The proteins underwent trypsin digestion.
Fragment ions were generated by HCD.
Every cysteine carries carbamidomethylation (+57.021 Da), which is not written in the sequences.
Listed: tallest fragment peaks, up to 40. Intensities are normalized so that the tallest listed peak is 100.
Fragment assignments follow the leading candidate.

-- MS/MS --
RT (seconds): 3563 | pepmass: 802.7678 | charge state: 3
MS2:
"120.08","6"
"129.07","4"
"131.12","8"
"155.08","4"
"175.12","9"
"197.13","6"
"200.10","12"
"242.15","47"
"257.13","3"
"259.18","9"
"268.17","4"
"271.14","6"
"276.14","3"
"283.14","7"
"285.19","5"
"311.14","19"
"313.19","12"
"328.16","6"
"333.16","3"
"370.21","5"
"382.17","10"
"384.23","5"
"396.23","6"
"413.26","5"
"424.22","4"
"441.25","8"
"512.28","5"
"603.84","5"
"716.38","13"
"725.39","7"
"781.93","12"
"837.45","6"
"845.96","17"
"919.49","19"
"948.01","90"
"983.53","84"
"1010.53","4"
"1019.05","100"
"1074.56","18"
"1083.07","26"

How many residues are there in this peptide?
21 residues in total.

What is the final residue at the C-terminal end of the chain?
R, that is, arginine.

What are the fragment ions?
m/z 175.12: y1 +R
m/z 603.84: y9 2+
m/z 725.39: y11 2+ +NE
m/z 781.93: y12 2+ +L
m/z 845.96: y13 2+ +Q
m/z 919.49: y14 2+ +F
m/z 948.01: y15 2+ +G
m/z 983.53: y16 2+ +A
m/z 1019.05: y17 2+ +A
m/z 1083.07: y18 2+ +Q
m/z 129.07: b2 +GA
m/z 242.15: b3 +L
m/z 370.21: b4 +Q
m/z 441.25: b5 +A
m/z 512.28: b6 +A
m/z 716.38: b8 +GF
m/z 837.45: y13-NH3 2+
m/z 1010.53: y17-NH3 2+
m/z 1074.56: y18-NH3 2+
m/z 424.22: b5-NH3
m/z 200.10: internal QA
m/z 271.14: internal QAA
m/z 276.14: internal FQ
m/z 313.19: internal ALQ
m/z 328.16: internal QAAG
m/z 333.16: internal GFQ
m/z 384.23: internal ALQA
m/z 120.08: immonium F

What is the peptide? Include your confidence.
GALQAAGFQLNEQLYQMIVRR - near certain, 99%

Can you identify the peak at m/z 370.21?
The peak at m/z 370.21 comes from b4, that is, the first 4 residues (GALQ), charge 1+.